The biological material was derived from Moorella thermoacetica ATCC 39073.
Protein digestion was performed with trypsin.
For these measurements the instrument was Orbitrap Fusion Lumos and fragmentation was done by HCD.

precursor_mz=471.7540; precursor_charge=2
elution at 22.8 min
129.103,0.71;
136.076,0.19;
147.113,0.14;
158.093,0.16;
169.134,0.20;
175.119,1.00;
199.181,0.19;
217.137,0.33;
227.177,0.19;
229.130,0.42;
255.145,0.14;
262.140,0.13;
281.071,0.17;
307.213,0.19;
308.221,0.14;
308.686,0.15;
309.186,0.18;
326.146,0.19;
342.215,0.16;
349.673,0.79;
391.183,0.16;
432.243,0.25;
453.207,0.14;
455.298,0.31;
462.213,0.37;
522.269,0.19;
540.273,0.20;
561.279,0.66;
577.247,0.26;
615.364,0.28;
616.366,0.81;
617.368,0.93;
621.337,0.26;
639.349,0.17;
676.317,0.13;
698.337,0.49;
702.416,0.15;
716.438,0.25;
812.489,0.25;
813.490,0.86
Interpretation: unknown
Observed mass: 941.493 Da